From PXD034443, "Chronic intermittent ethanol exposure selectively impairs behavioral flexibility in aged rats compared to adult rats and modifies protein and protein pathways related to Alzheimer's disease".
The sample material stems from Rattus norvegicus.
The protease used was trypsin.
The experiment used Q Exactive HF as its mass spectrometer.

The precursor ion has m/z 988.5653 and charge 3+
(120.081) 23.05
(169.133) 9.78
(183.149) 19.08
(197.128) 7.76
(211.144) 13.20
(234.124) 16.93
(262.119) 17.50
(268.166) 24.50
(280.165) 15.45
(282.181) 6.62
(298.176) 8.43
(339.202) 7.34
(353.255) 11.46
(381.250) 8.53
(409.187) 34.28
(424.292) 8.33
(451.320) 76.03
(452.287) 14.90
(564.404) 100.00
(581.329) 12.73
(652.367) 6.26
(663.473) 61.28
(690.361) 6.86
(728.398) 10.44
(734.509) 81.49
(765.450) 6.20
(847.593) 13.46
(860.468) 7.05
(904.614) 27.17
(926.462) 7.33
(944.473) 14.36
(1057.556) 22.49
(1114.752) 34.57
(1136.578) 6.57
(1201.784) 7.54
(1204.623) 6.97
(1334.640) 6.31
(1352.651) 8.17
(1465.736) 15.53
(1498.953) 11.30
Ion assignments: 120.08 = imm F, 169.13 = internal-PV-CO, 183.15 = internal-PI-CO, 197.13 = internal-PV, 211.14 = internal-PI, 234.12 = a2+, 262.12 = b2+, 268.17 = internal-PLG, 280.17 = internal-PVT-H2O, 282.18 = internal-PIA, 298.18 = internal-PVT, 339.20 = internal-PIAG, 381.25 = internal-PLGI, 409.19 = b3+, 451.32 = y1+, 452.29 = internal-PIAGL, 564.40 = y2+, 581.33 = internal-PIAGLE, 663.47 = y3+, 690.36 = b6+, 734.51 = y4+, 847.59 = y5+, 860.47 = b8+, 904.61 = y6+, 1114.75 = y8+, 1136.58 = b10+, 1201.78 = y9+, 1334.64 = b12-H2O+, 1352.65 = b12+, 1465.74 = b13+, 1498.95 = y12+
ID: NFFPIAGLEFSELPVTSPLGIAVIK(tmtpro)
Est. probability: 99%
Next best: none
Modifications: a TMTpro tag on K25
Share of listed intensity explained: 88%
Protein match: Dmx-like 2 (Dmxl2, F1M3W5)
Observed mass: 2962.674 Da